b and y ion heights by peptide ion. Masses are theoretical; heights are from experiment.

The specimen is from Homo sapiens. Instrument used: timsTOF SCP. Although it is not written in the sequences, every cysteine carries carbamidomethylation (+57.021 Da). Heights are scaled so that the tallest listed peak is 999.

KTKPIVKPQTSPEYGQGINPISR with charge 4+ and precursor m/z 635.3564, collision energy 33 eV
#1 (472.288) 401 y4
#2 (586.331) 604 y5
#3 (604.872) 889 b11++
#4 (667.450) 163 b6
#5 (699.415) 279 y6
#6 (717.919) 999 b13++
#7 (756.436) 383 y7
#8 (799.451) 813 b14++
#9 (827.962) 697 b15++
#10 (891.991) 354 b16++

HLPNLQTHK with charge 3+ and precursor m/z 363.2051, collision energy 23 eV
#1 (251.150) 627 b2
#2 (348.203) 906 b3
#3 (352.198) 651 b6++
#4 (370.706) 821 y6++
#5 (385.219) 844 y3
#6 (419.233) 999 y7++
#7 (462.246) 852 b4
#8 (471.251) 496 b8++
#9 (513.278) 666 y4
#10 (575.330) 619 b5
#11 (626.362) 604 y5
#12 (740.405) 713 y6

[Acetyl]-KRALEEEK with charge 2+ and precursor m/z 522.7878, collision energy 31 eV
#1 (276.155) 669 y2
#2 (398.251) 802 b3
#3 (405.198) 999 y3
#4 (534.241) 543 y4
#5 (640.378) 393 b5
#6 (647.325) 967 y5
#7 (718.362) 527 y6
#8 (769.420) 566 b6
#9 (898.463) 535 b7

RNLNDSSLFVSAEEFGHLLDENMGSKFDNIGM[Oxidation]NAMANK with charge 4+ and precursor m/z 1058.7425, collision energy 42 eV
#1 (332.193) 177 y3
#2 (534.270) 345 y5
#3 (648.313) 548 y6
#4 (781.876) 375 b14++
#5 (852.370) 482 y8
#6 (929.916) 472 y17++
#7 (994.437) 390 y18++
#8 (1065.534) 999 b19++
#9 (1187.569) 46 b21++
#10 (1233.622) 259 b11
#11 (1262.075) 436 y23++
#12 (1464.652) 451 y26++

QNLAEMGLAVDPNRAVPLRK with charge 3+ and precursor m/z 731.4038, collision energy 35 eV
#1 (356.193) 500 b3
#2 (427.230) 573 b4
#3 (525.830) 679 y9++
#4 (583.344) 82 y10++
#5 (668.396) 999 y12++
#6 (753.449) 426 y14++
#7 (883.491) 991 y16++
#8 (919.009) 631 y17++
#9 (945.499) 197 b18++

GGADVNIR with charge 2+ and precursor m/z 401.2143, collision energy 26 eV
#1 (288.203) 369 y2
#2 (301.114) 543 b4
#3 (400.183) 448 b5
#4 (402.246) 725 y3
#5 (501.314) 999 y4
#6 (616.341) 805 y5
#7 (627.310) 297 b7
#8 (687.378) 583 y6
#9 (744.400) 206 y7

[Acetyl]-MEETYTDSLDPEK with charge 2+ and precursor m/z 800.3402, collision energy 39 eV
#1 (303.101) 490 b2
#2 (373.208) 999 y3
#3 (432.144) 201 b3
#4 (488.235) 333 y4
#5 (533.191) 629 b4
#6 (601.319) 157 y5
#7 (688.351) 340 y6
#8 (696.255) 274 b5
#9 (797.302) 80 b6
#10 (803.378) 399 y7
#11 (904.426) 465 y8
#12 (912.329) 168 b7
#13 (1067.489) 260 y9
#14 (1168.537) 198 y10
#15 (1426.622) 245 y12

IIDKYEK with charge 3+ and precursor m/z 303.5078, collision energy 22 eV
#1 (276.155) 708 y2
#2 (341.674) 684 y5++
#3 (439.219) 999 y3
#4 (567.314) 442 y4
#5 (682.341) 533 y5

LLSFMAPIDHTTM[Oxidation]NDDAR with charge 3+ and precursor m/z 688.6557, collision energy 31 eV
#1 (227.175) 798 b2
#2 (314.207) 671 b3
#3 (361.183) 626 y3
#4 (461.276) 67 b4
#5 (592.316) 529 b5
#6 (663.353) 500 b6
#7 (701.307) 597 y12++
#8 (736.825) 999 y13++
#9 (802.346) 671 y14++
#10 (838.336) 403 y7
#11 (875.880) 790 y15++
#12 (919.396) 954 y16++
#13 (975.938) 634 y17++

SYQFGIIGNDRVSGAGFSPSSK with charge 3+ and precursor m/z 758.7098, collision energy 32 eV
#1 (251.103) 321 b2
#2 (379.161) 297 b3
#3 (390.698) 444 y8++
#4 (418.230) 329 y4
#5 (505.262) 238 y5
#6 (526.230) 622 b4
#7 (583.251) 301 b5
#8 (626.309) 420 b11++
#9 (652.330) 305 y6
#10 (675.844) 416 b12++
#11 (696.335) 563 b6
#12 (704.844) 444 y14++
#13 (709.352) 250 y7
#14 (719.360) 309 b13++
#15 (733.355) 888 y15++
#16 (747.870) 416 b14++
#17 (780.389) 186 y8
#18 (783.389) 377 b15++
#19 (789.897) 888 y16++
#20 (809.419) 222 b7
#21 (837.410) 214 y9
#22 (846.439) 575 y17++
#23 (874.950) 999 y18++
#24 (885.434) 412 b17++
#25 (924.442) 194 y10
#26 (928.950) 341 b18++
#27 (948.484) 928 y19++
#28 (977.476) 519 b19++
#29 (1012.513) 488 y20++
#30 (1023.511) 214 y11
#31 (1064.508) 266 b21++

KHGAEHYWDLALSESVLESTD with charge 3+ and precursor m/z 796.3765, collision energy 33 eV
#1 (322.124) 561 y3
#2 (451.167) 644 y4
#3 (564.251) 520 y5
#4 (619.291) 735 b10++
#5 (654.810) 999 b11++
#6 (711.352) 949 b12++
#7 (862.905) 636 b15++
#8 (912.439) 793 b16++
#9 (1033.503) 429 b18++
#10 (1124.491) 438 b9

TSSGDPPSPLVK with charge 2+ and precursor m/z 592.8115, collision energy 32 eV
#1 (333.140) 999 b4
#2 (448.167) 553 b5
#3 (456.318) 776 y4
#4 (640.403) 669 y6
#5 (729.305) 405 b8
#6 (737.456) 850 y7
#7 (852.483) 438 y8
#8 (939.442) 462 b10
#9 (996.536) 371 y10